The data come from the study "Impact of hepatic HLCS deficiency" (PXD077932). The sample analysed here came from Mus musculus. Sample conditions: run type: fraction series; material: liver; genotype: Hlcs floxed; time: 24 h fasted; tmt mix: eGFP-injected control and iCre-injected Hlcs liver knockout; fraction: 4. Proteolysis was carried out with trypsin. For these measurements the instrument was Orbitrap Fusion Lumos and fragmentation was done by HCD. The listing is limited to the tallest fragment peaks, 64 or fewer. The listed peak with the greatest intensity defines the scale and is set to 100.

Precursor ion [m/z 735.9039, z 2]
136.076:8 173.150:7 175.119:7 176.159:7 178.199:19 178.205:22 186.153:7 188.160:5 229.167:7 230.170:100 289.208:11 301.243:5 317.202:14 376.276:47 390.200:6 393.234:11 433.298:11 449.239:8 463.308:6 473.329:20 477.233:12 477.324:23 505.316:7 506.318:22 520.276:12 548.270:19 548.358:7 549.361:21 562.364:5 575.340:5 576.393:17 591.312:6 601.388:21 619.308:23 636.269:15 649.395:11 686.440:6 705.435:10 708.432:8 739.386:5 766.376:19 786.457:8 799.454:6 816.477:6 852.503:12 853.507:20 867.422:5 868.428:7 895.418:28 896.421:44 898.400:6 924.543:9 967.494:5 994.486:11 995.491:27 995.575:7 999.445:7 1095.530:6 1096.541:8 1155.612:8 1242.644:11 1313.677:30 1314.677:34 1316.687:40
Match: [TMT6plex]-SC[Carbamidomethyl]AAFEVTK[TMT6plex]
Chance of being right: 99%
Also possible: none
Mods: a TMT 6/10/11-plex tag on the N-terminus, carbamidomethylation on C2 and a TMT 6/10/11-plex tag on K9
Formula: C59[13C]8H109N13[15N]2O19S
Monoisotopic mass: 1469.7954 Da
Precursor error: -1.5 ppm
Share of listed intensity explained: 40%
Cleavages seen: 8 of 8
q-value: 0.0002
Source protein: Molybdenum cofactor sulfurase (Mocos, Q14CH1)
Location: 582-590
Interpreted peaks: cleaved tag at 230.170, a(1)+ at 289.208, b(1)+ at 317.202, y(1)+ at 376.276, a(2)+ at 449.239, b(2)+ at 477.233, y(2)+ at 477.324, a(3)+ at 520.276, b(3)+ at 548.270, y(3)+ at 576.393, a(4)+ at 591.312, b(4)+ at 619.308, y(4)+ at 705.435, b(5)+ at 766.376, y(5)+ at 852.503, a(6)+ at 867.422, b(6)+ at 895.418, b(7)+ at 994.486, b(8)+ at 1095.530